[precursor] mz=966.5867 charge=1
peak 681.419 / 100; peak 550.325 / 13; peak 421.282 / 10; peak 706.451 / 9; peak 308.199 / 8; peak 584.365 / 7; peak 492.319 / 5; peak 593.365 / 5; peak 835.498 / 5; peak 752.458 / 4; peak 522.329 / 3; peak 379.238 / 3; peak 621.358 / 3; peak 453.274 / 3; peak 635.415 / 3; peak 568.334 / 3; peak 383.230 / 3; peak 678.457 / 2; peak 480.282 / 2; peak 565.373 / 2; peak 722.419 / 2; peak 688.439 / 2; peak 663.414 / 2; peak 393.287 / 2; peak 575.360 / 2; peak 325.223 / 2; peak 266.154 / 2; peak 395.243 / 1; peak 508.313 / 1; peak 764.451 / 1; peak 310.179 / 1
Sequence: TLAPPILEL
Probability correct: 99%
Runners-up: none in contention
Monoisotopic mass: 965.5797 Da | Mass error: -0.3 ppm | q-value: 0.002 | Protein: Engulfment and cell motility protein 3 (ELMO3, Q96BJ8) | Taxon: Homo sapiens | Measured neutral mass: 965.579 Da | Order not fixed by the main ion series: T1-L2
Interpreted peaks:
- 584.365: y5+
- 681.419: y6+ +P
- 752.458: y7+ +A
- 383.230: b4+
- 480.282: b5+ +P
- 593.365: b6+ +I
- 706.451: b7+ +L
- 835.498: b8+ +E
- 663.414: y6-H2O+
- 575.360: b6-H2O+
- 688.439: b7-H2O+
- 565.373: a6+
- 678.457: a7+
- 266.154: internal-APP
- 308.199: internal-PPI
- 379.238: internal-LAPP
- 421.282: internal-PPIL
- 453.274: internal-PILE
- 550.325: internal-PPILE

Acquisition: Sample source (organism): Homo sapiens. Sample conditions: material: pancreatic islets; clinical group: non-diabetic donor; treatment: none (untreated); extract: HLA class I-bound peptides (W6/32 immunoprecipitation). No digest: the peptides were measured without adding a protease. The instrument in this experiment was timsTOF SCP.